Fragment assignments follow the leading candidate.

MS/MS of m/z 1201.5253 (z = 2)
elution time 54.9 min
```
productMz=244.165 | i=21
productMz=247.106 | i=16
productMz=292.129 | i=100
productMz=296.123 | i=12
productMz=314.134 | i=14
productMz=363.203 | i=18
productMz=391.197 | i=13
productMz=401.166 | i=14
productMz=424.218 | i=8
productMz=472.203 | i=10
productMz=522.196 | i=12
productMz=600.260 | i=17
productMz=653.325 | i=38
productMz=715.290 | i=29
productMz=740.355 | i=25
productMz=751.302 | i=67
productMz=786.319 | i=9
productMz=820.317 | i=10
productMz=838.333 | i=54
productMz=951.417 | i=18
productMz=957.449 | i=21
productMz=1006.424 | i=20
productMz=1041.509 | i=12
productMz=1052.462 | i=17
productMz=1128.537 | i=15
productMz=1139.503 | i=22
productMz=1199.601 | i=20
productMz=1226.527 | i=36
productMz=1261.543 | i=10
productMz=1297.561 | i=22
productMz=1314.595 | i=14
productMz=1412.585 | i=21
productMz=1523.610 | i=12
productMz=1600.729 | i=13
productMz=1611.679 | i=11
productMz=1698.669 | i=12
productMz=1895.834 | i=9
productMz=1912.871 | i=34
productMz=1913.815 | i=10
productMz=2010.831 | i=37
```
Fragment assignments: 244.165 is y2, 292.129 is b3, 296.123 is PSE-H2O internal, 314.134 is PSE internal, 363.203 is a4, 391.197 is b4, 401.166 is PSES internal, 472.203 is PSESA internal, 522.196 is y4-NH3, 600.260 is PSESAQ internal, 653.325 is y6-H3PO4, 740.355 is y7-H3PO4, 751.302 is y6, 820.317 is y7-H2O, 838.333 is y7, 951.417 is y8, 957.449 is y19-H3PO4++, 1006.424 is y19++, 1041.509 is y10-H3PO4, 1052.462 is y9, 1128.537 is y11-H3PO4, 1139.503 is y10, 1199.601 is y12-H3PO4, 1226.527 is y11, 1297.561 is y12, 1412.585 is y13, 1523.610 is y14-NH3, 1600.729 is y16-H3PO4, 1611.679 is y15
Peptide: SGFVPSESAQDASSTLSPDQS(+79.97)PK (confident, 98%)
Formula: C97H153N26O43P; Calculated monoisotopic mass: 2401.0322 Da; Error: +1.6 ppm; Backbone bonds with an ion: 12 of 22; Species: Sordaria macrospora; Neutral mass: 2401.036 Da

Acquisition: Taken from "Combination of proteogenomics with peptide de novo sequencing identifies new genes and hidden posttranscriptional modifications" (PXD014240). The specimen is from Sordaria macrospora. Conditions of this sample: strain: R19027 (wild type); genotype: wild type; genome: PRJNA391581; material: mycelium; time: 7 days; medium: BMM liquid medium; method: trypsin digestion, pH 8. Cleaved with trypsin.